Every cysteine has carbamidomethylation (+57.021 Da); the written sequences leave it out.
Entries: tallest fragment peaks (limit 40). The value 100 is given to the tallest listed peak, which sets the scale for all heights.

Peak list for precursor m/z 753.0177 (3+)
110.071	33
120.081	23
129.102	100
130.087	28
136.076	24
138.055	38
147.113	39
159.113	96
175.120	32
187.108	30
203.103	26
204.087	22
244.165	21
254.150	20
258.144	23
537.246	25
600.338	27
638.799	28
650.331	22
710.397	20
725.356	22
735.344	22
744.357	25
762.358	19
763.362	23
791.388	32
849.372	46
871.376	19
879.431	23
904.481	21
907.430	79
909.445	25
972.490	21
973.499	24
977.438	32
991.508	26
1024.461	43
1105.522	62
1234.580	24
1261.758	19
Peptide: SVEDRFDQQKN(deam)DYDQLQK (confidence 0.85)
Elemental formula: C95H145N27O37; Theoretical neutral mass: 2256.0295 Da; Source protein: Desmoplakin (DSP, P15924); Position in protein: 1127-1144; Observed mass: 2256.031 Da; Stretches of unproven order: S1-V2, E3-F6, Q9-K10, D12-D14, Q15-Q17
Annotated peaks:
147.113 y1
909.445 y7
1024.461 y8
762.358 y12(2+)
187.108 b2
849.372 b7
977.438 b8
871.376 b14(2+)
129.102 y1-H2O
130.087 y1-NH3
258.144 y2-NH3
159.113 a2
120.081 immonium F
136.076 immonium Y

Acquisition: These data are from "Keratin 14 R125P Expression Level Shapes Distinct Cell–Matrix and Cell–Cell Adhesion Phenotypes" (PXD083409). The sample was obtained from Homo sapiens. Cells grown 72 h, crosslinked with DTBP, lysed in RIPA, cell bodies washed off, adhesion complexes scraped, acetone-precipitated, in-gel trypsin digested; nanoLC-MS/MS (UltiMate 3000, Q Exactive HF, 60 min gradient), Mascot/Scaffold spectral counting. Sample details: material: integrin adhesion complexes from keratinocytes; time: 72 h culture; extract: DTBP-crosslinked integrin adhesion complex isolation, in-gel trypsin digestion. Proteolysis was carried out with trypsin. Measurements were performed with Q Exactive HF as the instrument.